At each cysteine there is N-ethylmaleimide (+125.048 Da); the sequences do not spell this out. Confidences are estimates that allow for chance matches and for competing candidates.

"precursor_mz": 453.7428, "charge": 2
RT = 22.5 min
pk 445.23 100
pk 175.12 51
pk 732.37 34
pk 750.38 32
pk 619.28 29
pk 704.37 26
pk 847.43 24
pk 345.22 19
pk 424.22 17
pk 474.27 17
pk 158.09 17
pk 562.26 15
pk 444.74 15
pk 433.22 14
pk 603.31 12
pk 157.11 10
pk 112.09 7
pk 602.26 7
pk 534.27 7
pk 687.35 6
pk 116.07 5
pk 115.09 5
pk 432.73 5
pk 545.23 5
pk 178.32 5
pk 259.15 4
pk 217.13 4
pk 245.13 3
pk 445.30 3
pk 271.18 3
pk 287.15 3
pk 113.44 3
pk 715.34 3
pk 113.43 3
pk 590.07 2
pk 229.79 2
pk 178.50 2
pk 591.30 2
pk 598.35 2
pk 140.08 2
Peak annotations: 112.09: Imm-R-17 | 157.11: y1-18 | 158.09: y1-17 | 175.12: y1 | 271.18: y2-17 | 287.15: b2-17 | 345.22: y3 | 433.22: b3 | 444.74: p-18^2+ | 445.23: p-17^2+ | 474.27: y4 | 534.27: a4 | 545.23: b4-17 | 562.26: b4 | 602.26: b5-17 | 603.31: y5 | 619.28: b5 | 704.37: a6 | 715.34: b6-17 | 732.37: b6 | 750.38: y6
What it could be:
1) RFEEGLR - 0.99
Mods: none
Matched intensity: 81%
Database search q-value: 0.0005
Observed mass: 905.471 Da

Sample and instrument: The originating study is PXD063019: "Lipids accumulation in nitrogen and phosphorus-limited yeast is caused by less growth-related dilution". The study covers Yarrowia lipolytica and Rhodotorula toruloides. The sample: strain: IFO0880; material: cells; method: label-free data-dependent acquisition, Orbitrap Fusion Lumos. The digestion used trypsin. The spectra were recorded with HCD fragmentation.